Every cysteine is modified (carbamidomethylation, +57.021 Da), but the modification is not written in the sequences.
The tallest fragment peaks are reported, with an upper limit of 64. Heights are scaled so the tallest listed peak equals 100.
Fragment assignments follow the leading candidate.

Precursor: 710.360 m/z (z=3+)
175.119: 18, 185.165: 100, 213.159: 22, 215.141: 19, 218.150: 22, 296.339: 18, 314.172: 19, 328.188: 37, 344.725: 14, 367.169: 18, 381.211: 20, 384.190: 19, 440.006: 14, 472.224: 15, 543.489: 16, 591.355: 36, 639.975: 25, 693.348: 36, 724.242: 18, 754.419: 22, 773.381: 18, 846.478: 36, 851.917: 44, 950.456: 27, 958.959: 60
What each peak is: 218.15 = y(2) | 381.21 = y(3) | 591.36 = y(5) | 754.42 = y(6) | 851.92 = y(15)(2+) | 958.96 = y(17)(2+) | 213.16 = b(2) | 328.19 = b(3) | 950.46 = y(17)-NH3(2+) | 185.17 = a(2)
Likeliest peptide: VIDVGTHAQESTHYPIYAK
Posterior probability: 90%
Mods: none | Chemical formula: C96H145N25O30 | Calculated monoisotopic mass: 2128.0589 Da | Backbone bonds with an ion: 7 of 18 | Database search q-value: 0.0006 | Observed mass: 2128.058 Da

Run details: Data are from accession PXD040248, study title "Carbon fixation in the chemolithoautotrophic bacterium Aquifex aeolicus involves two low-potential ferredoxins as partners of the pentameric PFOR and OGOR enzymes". The sample originates from Aquifex aeolicus. Sample details: strain: VF5; material: cells; medium: SME mineral medium with thiosulfate under H2/CO2; time: late exponential phase; extract: total protein extract (5% SDS), S-Trap digestion. The proteins had been digested by trypsin. Instrument: Q Exactive; fragmentation: HCD.